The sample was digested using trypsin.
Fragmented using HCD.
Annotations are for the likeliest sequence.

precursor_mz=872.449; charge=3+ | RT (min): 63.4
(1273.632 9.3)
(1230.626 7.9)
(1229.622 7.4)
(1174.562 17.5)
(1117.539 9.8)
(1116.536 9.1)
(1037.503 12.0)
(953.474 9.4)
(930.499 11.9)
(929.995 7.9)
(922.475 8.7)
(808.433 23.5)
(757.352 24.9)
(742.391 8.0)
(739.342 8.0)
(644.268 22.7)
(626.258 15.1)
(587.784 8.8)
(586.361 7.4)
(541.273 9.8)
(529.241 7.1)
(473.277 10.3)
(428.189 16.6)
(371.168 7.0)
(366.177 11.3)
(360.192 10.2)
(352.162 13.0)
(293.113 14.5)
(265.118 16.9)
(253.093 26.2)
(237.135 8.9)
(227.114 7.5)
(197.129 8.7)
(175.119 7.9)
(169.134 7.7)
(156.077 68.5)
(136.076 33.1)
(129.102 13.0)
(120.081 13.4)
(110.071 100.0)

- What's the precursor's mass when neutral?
  Multiplying (m/z − 1.00728) by 3 gives a neutral mass of 2614.325 Da.

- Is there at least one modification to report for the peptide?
  None to report.

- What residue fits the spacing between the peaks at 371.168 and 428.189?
  Here the gap is 57.021, a match for glycine (G) with its residue mass of 57.021.

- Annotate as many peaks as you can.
  y1 +H 156.077 | y2 +A 227.114 | y4 +SG 371.168 | y5 +G 428.189 | y6 +L 541.273 | y9 +PGL 808.433 | y10 +N 922.475 | y11 +D 1037.503 | y12 +H 1174.562 | y12 2+ 587.784 | y13 +V 1273.632 | y18 2+ 929.995 | b2 +EY 293.113 | b4 +VH 529.241 | b5 +D 644.268 | b6 +I 757.352 | b8 +PV 953.474 | b9 +Y 1116.536 | b10 +L 1229.622 | b23 2+ 1230.626 | b5-H2O 626.258 | b6-H2O 739.342 | a2 265.118 | PV-CO internal 169.134 | PV internal 197.129 | VH internal 237.135 | HD internal 253.093 | VHD internal 352.162 | PVY internal 360.192 | HDI internal 366.177 | IPVY internal 473.277 | PVYLI internal 586.361 | H immonium 110.071 | Y immonium 136.076 | y18 2+ iso1 930.499 | b9 iso1 1117.539

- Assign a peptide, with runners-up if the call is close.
  - EYVHDIPVYLIVHDNPGLLGSGAH [confident]

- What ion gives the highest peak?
  m/z 110.071 represents H immonium, namely the immonium ion of histidine.

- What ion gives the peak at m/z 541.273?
  The signal at m/z 541.273 is annotated y6: the last 6 residues (LGSGAH), charge 1+.